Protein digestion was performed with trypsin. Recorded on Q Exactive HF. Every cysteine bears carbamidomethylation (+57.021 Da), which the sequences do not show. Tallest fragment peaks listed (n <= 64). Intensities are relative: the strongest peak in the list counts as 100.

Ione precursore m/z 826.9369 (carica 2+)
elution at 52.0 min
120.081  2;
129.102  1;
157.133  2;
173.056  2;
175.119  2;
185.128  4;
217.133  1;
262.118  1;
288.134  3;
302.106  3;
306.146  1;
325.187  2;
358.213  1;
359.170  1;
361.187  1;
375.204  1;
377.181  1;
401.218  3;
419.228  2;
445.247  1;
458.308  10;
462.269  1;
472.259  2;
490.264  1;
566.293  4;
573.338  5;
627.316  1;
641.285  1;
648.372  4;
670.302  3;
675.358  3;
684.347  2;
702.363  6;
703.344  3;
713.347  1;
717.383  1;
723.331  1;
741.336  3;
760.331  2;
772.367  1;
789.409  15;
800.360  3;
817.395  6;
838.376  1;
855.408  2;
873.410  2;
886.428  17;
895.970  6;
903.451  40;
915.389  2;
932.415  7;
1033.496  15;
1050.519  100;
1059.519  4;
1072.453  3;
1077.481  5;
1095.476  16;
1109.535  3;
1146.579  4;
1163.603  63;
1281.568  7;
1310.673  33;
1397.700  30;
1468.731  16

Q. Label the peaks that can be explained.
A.
- y9, 1050.519
- y10, 1163.603
- y8, 903.451
- y11, 1310.673
- y12, 1397.700
- y8-NH3, 886.428
- y13, 1468.731
- y9-NH3, 1033.496
- y7, 789.409
- y4, 458.308
- y5, 573.338
- b2, 185.128
- y10-NH3, 1146.579
- ASF-H2O internal, 288.134
- b4-H2O, 325.187
- a2, 157.133
- b5-H2O, 472.259
- LASF internal, 419.228
- imm. F, 120.081
- y1, 175.119
- LFN internal, 375.204
- b5, 490.264
- ASF internal, 306.146
- a5, 462.269
- FN internal, 262.118

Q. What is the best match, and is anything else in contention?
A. ALASFLFNSEDAIVR - high, 99%

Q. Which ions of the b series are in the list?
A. b2 and b5.

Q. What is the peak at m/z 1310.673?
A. That's y11 at m/z 1310.673, in other words the last 11 residues (FLFNSEDAIVR), charge 1+.

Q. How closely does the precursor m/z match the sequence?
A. The deviation from the calculated m/z of 826.9358 is +1.4 ppm.

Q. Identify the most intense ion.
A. Ion: y9. m/z: 1050.519. Corresponds to the last 9 residues (FNSEDAIVR), charge 1+.